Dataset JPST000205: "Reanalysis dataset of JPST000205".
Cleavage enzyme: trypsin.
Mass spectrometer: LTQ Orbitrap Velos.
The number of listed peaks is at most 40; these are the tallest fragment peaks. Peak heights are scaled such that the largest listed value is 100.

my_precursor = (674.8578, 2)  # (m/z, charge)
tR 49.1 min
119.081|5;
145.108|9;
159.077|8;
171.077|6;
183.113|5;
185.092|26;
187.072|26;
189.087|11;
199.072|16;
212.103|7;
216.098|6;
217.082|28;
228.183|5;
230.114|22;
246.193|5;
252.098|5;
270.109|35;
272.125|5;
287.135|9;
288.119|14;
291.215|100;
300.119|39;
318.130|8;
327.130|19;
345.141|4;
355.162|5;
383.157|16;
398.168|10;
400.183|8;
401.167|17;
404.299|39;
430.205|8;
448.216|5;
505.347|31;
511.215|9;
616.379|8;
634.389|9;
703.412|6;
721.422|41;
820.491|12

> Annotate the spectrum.
intact tag at 145.108 | AD-CO internal at 159.077 | b2 at 185.092 | AD internal at 187.072 | DT-CO internal at 189.087 | DT-H2O internal at 199.072 | TQ-H2O internal at 212.103 | DT internal at 217.082 | TQ internal at 230.114 | ADT-H2O internal at 270.109 | a3 at 272.125 | ADT internal at 288.119 | y1 at 291.215 | b3 at 300.119 | SET internal at 318.130 | DTQ-H2O internal at 327.130 | DTQ internal at 345.141 | b4-H2O at 383.157 | b4 at 401.167 | y2 at 404.299 | y3 at 505.347 | b5-H2O at 511.215 | y4-H2O at 616.379 | y4 at 634.389 | y5-H2O at 703.412 | y5 at 721.422 | y6 at 820.491

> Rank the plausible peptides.
(ac)-AADTQVSETLK(itraq4)
Conf.: almost certain

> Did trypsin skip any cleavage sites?
No.

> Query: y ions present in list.
y1, y2, y3, y4, y5 and y6.

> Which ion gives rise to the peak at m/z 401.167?
m/z 401.167, ion b4, the first 4 residues (AADT), charge 1+.

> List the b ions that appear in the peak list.
b2, b3 and b4.